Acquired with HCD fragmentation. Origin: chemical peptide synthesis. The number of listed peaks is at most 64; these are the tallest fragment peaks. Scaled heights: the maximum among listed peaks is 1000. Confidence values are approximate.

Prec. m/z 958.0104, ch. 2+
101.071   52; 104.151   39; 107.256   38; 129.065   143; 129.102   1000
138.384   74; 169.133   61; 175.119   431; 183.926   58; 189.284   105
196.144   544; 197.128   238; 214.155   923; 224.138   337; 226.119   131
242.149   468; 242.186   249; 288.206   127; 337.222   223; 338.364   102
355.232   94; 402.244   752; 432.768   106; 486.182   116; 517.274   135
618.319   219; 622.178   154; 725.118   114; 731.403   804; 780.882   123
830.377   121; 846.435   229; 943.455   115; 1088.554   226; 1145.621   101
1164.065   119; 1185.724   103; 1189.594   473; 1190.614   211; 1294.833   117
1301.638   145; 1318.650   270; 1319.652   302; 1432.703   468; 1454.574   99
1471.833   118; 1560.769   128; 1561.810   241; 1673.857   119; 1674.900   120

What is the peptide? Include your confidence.
QILKNETELDITDNLR
Match confidence: 99%

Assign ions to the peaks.
a1+ 101.07 | y1+ 175.12 | a2+ 214.16 | b2-H2O+ 224.14 | b2+ 242.15 | int(LK) 242.19 | y2+ 288.21 | b3-H2O+ 337.22 | b3+ 355.23 | y3+ 402.24 | y4+ 517.27 | y5+ 618.32 | y6+ 731.40 | y13++ 780.88 | y7+ 846.44 | y9+ 1088.55 | y10+ 1189.59 | y11-NH3+ 1301.64 | y11+ 1318.65 | y11+ isotope 1319.65 | y12+ 1432.70 | y13+ 1560.77 | y14+ 1673.86

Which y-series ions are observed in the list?
y1, y2, y3, y4, y5, y6, y7, y9, y10, y11, y12, y13 and y14.

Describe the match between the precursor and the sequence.
Referenced to the computed m/z of 958.0102, the error is +0.2 ppm.

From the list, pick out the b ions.
b2 and b3.